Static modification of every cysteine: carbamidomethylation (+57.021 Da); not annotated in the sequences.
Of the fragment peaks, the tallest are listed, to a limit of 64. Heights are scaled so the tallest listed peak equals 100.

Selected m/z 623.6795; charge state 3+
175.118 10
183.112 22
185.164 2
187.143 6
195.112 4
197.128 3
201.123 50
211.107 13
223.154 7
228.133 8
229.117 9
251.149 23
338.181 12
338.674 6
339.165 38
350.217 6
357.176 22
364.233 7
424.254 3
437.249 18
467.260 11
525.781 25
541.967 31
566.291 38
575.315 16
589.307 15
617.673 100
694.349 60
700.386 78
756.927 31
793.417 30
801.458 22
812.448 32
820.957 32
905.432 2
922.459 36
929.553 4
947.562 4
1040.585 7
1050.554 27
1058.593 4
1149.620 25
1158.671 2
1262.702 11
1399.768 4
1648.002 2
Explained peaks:
175.118 y1
338.181 y2
437.249 y3
566.291 y4
694.349 y5
793.417 y6
922.459 y7
1050.554 y8
525.781 y8²⁺
1149.620 y9
575.315 y9²⁺
1262.702 y10
1399.768 y11
700.386 y11²⁺
756.927 y12²⁺
820.957 y13²⁺
229.117 b2
357.176 b3
947.562 b8
338.674 y5-H2O²⁺
905.432 y7-NH3
812.448 y13-NH3²⁺
211.107 b2-H2O
339.165 b3-H2O
589.307 b5-H2O
801.458 b7-H2O
929.553 b8-H2O
1058.593 b9-H2O
201.123 a2
617.673 precursor-H2O³⁺
223.154 IH-CO internal
228.133 VQ internal
251.149 IH internal
350.217 HLV internal
364.233 IHL internal
Plausible peptides: {"EVQIHLVKEVQEVYR": "99%"}
Modifications: none
Backbone bonds with an ion: 13 of 14
Source protein: DNA-directed RNA polymerase subunit beta' (rpoC, A0QS66)
Observed mass: 1868.017 Da
Order not shown by the fragments: E1-V2

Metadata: The sample was sourced from Mycolicibacterium smegmatis. Digestion of the proteins employed trypsin. Instrument and fragmentation method: Orbitrap Fusion Lumos, HCD.